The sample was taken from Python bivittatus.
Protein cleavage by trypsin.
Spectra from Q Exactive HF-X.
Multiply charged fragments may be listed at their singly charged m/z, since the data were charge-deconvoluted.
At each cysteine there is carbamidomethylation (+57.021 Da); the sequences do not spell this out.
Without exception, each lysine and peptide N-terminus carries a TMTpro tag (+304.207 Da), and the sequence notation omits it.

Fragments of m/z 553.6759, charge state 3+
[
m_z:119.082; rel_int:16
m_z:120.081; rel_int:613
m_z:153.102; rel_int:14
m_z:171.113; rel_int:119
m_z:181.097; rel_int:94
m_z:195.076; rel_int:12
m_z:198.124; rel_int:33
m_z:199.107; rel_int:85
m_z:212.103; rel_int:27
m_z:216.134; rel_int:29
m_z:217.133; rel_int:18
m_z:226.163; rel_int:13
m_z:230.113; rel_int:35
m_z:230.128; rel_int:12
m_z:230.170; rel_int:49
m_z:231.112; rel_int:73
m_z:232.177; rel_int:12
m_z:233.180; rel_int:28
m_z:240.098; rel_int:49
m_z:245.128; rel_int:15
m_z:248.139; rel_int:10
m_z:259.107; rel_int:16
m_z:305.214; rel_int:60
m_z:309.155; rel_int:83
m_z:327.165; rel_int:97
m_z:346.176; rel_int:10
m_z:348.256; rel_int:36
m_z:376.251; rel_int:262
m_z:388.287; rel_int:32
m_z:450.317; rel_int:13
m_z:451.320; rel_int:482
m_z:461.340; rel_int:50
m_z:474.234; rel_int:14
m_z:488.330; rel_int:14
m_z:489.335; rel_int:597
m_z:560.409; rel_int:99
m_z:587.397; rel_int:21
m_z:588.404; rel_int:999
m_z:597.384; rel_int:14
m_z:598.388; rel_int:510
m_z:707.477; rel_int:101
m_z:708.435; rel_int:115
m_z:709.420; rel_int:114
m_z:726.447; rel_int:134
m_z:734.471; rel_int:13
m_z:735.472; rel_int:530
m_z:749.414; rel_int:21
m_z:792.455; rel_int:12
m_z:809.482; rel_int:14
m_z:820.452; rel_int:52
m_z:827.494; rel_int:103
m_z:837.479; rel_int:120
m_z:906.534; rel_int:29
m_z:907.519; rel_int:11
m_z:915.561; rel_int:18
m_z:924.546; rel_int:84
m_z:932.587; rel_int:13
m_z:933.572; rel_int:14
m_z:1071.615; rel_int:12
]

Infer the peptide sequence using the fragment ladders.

The 3+ precursor ion, m/z 553.6759, has neutral mass 1658.006 Da.

Here is the y series, read from the C-terminus and starting from water plus a proton (19.018):
y1 451.320: +432.302 = K(+304.21)
y2 598.388: +147.068 = F
y3 726.447: +128.059 = Q
y4 827.494: +101.047 = T
y5 924.546: +97.052 = P
y6 1071.615: +147.069 = F
Delta (MH+ - last y): 587.40 = a gap (residues unknown)

b fragments, read from the N-terminus, starting with one proton (1.007):
b1 376.251: +375.244 = A with the terminal +304.21
b2 489.335: +113.084 = L/I
b3 588.404: +99.069 = V
b4 735.472: +147.068 = F
b6 933.572: +198.100 = possibly P + T (order not shown)
The gap from the last b ion to the whole peptide (MH+, less water) is 707.43, which corresponds to a gap (residues unknown)

Match: ALVFPTQFK, calculated mass 1658.005 Da. Note that the steps do not separate L from I.

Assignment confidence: 0.99
Ion assignments: {"120.081": "immonium F", "171.113": "int PT-CO", "181.097": "int PT-H2O", "199.107": "int PT", "212.103": "int TQ-H2O", "217.133": "int FP-CO", "226.163": "y1++", "230.113": "int TQ", "245.128": "int FP", "305.214": "whole tag", "309.155": "int PTQ-H2O", "327.165": "int PTQ", "346.176": "int FPT", "348.256": "a1", "376.251": "b1", "451.320": "y1", "461.340": "a2", "474.234": "int FPTQ", "489.335": "b2", "560.409": "a3", "588.404": "b3", "598.388": "y2", "707.477": "a4", "708.435": "y3-H2O", "709.420": "y3-NH3", "726.447": "y3", "735.472": "b4", "809.482": "y4-H2O", "827.494": "y4", "906.534": "y5-H2O", "907.519": "y5-NH3", "915.561": "b6-H2O", "924.546": "y5", "933.572": "b6", "1071.615": "y6"}